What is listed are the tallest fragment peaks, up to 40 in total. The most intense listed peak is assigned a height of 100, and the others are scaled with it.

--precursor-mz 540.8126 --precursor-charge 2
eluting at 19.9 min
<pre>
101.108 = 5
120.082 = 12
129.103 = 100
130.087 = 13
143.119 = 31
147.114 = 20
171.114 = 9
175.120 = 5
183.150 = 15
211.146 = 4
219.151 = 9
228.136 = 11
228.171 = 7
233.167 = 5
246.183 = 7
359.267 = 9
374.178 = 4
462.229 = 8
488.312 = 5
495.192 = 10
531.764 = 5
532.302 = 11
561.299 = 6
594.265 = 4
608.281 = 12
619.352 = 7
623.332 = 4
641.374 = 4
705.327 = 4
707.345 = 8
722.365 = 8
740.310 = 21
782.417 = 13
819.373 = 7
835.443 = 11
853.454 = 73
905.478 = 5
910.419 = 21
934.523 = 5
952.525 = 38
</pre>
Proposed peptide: KVAYMELVK
ID confidence: 99%
Lower-ranked matches: none
Modified residues: none | Elemental formula: C50H85N11O13S | Monoisotopic mass: 1079.6049 Da | Precursor error: +5.3 ppm | Intensity explained: 70% | Backbone bonds with an ion: 8 of 8 | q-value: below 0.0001 | Source protein: Thiol peroxidase (C3Y92_17905, A0A4P6HS53) | Protein positions: 144-152 | Residues the ladder does not order: none
Peaks accounted for: [(129.103, "y1-H2O+"), (853.454, "y7+"), (952.525, "y8+"), (143.119, "internal-VA-CO"), (147.114, "y1+"), (130.087, "y1-NH3+"), (782.417, "y6+"), (835.443, "b7+"), (532.302, "precursor-NH3++"), (495.192, "internal-AYME"), (359.267, "y3+"), (171.114, "internal-VA"), (722.365, "b6+"), (228.171, "b2+"), (246.183, "y2+"), (619.352, "y5+"), (101.108, "a1+"), (488.312, "y4+"), (211.146, "b2-NH3+"), (374.178, "internal-MEL"), (705.327, "b6-NH3+")]

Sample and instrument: Sample conditions: material: cells; genotype: wild type; treatment: electron donor: ethanol; dose: 20 mM; medium: sulfate basal medium with cobalt and vitamin B12; time: mid-exponential phase. The protease here was trypsin. These are HCD spectra acquired on Orbitrap Exploris 480.